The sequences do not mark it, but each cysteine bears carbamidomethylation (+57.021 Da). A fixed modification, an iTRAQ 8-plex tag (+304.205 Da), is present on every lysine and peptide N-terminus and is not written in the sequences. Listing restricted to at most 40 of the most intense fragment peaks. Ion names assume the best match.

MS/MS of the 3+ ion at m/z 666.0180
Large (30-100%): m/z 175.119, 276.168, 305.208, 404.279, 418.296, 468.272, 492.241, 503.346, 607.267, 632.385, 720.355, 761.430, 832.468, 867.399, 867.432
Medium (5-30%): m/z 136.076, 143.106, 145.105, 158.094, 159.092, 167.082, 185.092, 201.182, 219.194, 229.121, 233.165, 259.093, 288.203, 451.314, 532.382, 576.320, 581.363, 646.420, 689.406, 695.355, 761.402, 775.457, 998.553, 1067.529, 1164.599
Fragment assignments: y1 +R 175.119, y2 +T 276.168, y4 +SE 492.241, y5 +D 607.267, y6 +L 720.355, y7 +F 867.432, y9 +SI 1067.529, y10 +P 1164.599, b1 +V 404.279, b2 +V 503.346, b3 +E 632.385, b4 +E 761.430, b5 +A 832.468, y1-NH3 158.094, b7-H2O 998.553, PS-H2O internal 167.082, PS internal 185.092, EE internal 259.093
Rank 1: VVEEAPSIFLDSETR [99%]
PTMs: only the fixed ones
Molecular formula: C81[13C]7H142N21[15N]O30
Monoisotopic mass: 1995.0467 Da
Intensity explained: 58%
Bond coverage: 12 of 14
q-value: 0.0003
Taxon: Felis catus

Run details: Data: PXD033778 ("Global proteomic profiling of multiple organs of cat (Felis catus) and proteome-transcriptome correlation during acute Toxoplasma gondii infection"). Source species: Felis catus. Digestion was done with trypsin. Spectra from TripleTOF 5600.